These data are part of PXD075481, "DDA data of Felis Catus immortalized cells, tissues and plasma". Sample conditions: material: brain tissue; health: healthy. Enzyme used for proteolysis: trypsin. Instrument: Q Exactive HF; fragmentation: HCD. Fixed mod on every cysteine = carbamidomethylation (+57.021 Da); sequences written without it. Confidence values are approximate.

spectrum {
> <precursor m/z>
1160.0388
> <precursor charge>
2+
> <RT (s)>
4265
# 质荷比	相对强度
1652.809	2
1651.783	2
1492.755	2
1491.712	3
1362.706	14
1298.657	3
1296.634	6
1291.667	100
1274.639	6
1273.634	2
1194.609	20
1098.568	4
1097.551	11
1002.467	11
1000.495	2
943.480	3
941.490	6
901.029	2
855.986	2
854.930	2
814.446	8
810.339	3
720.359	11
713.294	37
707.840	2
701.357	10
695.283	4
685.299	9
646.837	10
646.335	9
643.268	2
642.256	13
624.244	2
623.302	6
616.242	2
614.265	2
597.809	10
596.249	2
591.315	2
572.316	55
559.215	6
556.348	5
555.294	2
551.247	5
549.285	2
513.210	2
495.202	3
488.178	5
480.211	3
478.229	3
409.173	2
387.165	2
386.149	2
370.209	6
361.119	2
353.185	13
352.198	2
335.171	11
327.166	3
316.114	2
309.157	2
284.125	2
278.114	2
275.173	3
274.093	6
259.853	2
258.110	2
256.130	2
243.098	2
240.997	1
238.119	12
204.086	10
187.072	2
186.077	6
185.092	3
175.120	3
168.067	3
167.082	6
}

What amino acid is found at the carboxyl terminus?
Arginine (R).

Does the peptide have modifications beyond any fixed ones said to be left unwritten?
Yes, the peptide is modified: acetylation on the N-terminus.

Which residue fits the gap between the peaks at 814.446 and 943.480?
Gap of 129.034 observed, consistent with residue mass 129.043 for glutamate (E).

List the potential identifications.
(+42.01)-SGEPGPTCEAPPPGEIEPGSGVR
Est. probability: 99%

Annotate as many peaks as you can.
y1 = 175.120, b2 = 187.072, internal GPT-H2O = 238.119, internal GPT = 256.130, internal GEP = 284.125, b3 = 316.114, internal CEA = 361.119, internal PPPGE = 478.229, internal PTCE = 488.178, internal PGPTC = 513.210, y11^2 = 549.285, y6-NH3 = 555.294, internal PTCEA = 559.215, y6 = 572.316, internal PPPGEI = 591.315, y12^2 = 597.809, internal PPGEIE = 623.302, internal PGPTCE = 642.256, y13^2 = 646.335, y13^2 M+1 = 646.837, y7 = 701.357, y8 = 814.446, y9 = 943.480, y10 = 1000.495, y20^2 = 1002.467, y11 = 1097.551, y12 = 1194.609, y13-H2O = 1273.634, y13-NH3 = 1274.639, y13 = 1291.667, y14 = 1362.706, y16 = 1651.783

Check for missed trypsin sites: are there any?
No, none.

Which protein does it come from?
Migration and invasion enhancer 1 (MIEN1, A0ABI7Z7D0), residues 2 to 24.